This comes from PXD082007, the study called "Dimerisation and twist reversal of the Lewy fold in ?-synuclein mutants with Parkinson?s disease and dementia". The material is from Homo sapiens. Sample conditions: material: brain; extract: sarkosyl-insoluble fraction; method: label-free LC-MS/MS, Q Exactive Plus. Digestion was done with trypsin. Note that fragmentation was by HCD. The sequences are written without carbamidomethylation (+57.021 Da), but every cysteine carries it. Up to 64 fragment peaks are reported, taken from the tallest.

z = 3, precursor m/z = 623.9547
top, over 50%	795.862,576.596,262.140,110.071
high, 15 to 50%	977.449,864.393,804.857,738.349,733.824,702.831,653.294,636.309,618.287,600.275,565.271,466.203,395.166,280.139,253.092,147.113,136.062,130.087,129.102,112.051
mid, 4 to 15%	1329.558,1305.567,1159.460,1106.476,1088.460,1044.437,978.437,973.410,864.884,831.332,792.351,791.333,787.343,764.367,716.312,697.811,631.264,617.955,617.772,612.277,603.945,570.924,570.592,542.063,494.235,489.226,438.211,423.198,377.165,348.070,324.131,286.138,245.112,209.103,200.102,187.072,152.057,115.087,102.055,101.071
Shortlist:
1) AAHDAVAQEGQCRVDDK: 99%
Modifications: only the fixed ones | Chemical formula: C74H120N26O29S | Calculated monoisotopic mass: 1868.8435 Da | Precursor error: -0.7 ppm | Intensity explained: 80% | Protein: Ubiquitin carboxyl-terminal hydrolase isozyme L1 (UCHL1, P09936) | Precursor neutral mass: 1868.842 Da | Specificity: one end was not made by the enzyme
Identified fragments:
101.07 → imm Q
102.06 → imm E
110.07 → imm H
115.09 → a2
129.10 → y1-H2O
130.09 → y1-NH3
147.11 → y1
187.07 → DA internal
200.10 → AQ internal
209.10 → AH internal
245.11 → y2-NH3
253.09 → HD internal
262.14 → y2
280.14 → b3
286.14 → DAV internal
324.13 → AHD internal
377.17 → y3
395.17 → b4
423.20 → HDAV internal
438.21 → a5
466.20 → b5
489.23 → y8^2+
565.27 → b6
576.60 → y15^3+
600.28 → y16^3+
617.77 → y10^2+
617.96 → precursor-H2O^3+
618.29 → precursor-NH3^3+
636.31 → b7
653.29 → y11^2+
697.81 → b13^2+
702.83 → y12^2+
738.35 → y13^2+
764.37 → b8
787.34 → y14-NH3^2+
795.86 → y14^2+
804.86 → b15^2+
864.39 → y15^2+
977.45 → y8
1088.46 → y9-H2O
1106.48 → y9
1305.57 → y11